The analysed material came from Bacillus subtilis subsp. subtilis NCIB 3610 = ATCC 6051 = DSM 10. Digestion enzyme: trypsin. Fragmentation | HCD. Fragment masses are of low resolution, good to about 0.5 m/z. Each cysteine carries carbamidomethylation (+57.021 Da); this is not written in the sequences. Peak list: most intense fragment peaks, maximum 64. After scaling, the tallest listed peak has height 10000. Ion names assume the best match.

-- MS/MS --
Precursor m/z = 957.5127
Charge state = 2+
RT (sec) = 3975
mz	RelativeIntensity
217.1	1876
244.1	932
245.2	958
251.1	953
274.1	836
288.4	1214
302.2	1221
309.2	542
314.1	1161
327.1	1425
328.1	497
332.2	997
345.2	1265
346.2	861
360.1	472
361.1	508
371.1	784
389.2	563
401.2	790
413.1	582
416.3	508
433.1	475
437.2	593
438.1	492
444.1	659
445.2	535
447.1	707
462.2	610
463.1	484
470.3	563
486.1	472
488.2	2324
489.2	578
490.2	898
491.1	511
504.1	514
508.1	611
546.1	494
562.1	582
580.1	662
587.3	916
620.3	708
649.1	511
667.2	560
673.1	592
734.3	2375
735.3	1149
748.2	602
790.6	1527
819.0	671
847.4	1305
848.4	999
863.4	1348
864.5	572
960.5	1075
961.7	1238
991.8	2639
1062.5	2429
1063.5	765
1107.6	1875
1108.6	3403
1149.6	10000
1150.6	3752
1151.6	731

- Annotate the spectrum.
  288.4	y2
416.3	y3
620.3	y5
734.3	y6
847.4	y7
960.5	y8
1107.6	y9
244.1	b2
345.2	b3
508.1	b4
327.1	b3-H2O
490.2	b4-H2O
735.3	y6 M+1

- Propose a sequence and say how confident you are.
  ENTYVTVFLLNGFQLR (99%)

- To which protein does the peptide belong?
  RNA-binding protein Hfq (hfq, O31796), residues 17 to 32.

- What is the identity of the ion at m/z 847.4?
  m/z 847.4 is labelled y7, which refers to the last 7 residues (LNGFQLR), charge 1+.

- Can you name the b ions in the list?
  b2, b3 and b4.

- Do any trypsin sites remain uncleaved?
  No.